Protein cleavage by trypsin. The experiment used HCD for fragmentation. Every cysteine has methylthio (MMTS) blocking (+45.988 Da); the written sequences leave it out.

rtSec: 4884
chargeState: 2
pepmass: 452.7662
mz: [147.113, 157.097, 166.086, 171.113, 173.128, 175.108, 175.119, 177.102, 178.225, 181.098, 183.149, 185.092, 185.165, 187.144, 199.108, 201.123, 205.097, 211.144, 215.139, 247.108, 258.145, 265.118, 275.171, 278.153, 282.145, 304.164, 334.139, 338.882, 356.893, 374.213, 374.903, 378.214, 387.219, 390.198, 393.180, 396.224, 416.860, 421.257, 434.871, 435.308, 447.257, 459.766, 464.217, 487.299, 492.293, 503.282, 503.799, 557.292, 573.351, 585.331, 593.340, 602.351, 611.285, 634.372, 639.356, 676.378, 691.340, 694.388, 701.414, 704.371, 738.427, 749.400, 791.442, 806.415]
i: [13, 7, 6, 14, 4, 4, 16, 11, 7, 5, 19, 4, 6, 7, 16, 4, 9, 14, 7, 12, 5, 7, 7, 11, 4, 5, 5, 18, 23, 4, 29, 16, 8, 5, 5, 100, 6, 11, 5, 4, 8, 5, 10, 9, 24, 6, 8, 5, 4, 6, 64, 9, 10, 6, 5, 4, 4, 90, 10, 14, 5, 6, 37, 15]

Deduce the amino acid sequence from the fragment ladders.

The neutral mass of the precursor (m/z 452.7662, 2+) is 903.518 Da.

The y ions, taken from the C-terminus, build up from water plus a proton (19.018):
y1 175.119: +156.101 = R
y3 421.257: +246.138 = a gap that may be F + V (this step gives no order)
y4 492.293: +71.036 = A
y5 593.340: +101.047 = T
y6 694.388: +101.048 = T
y7 791.442: +97.054 = P
Intact peptide (MH+) less the final y ion: 113.08 = L/I

These steps get as far as LPTTA<246.138>R, leaving the gaps open. Leu and Ile weigh the same, so both are written L.

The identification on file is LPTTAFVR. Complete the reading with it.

- FV: calculated 246.137, observed 246.138
The peptide's calculated mass is 903.518 Da.

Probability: 0.99
Peak annotations:
171.11: int. PT-CO
175.12: y1
181.10: int. PT-H2O
183.15: a2
199.11: int. PT
211.14: b2
387.22: y7-H2O++
396.22: y7++
421.26: y3
492.29: y4
593.34: y5
676.38: y6-H2O
694.39: y6
791.44: y7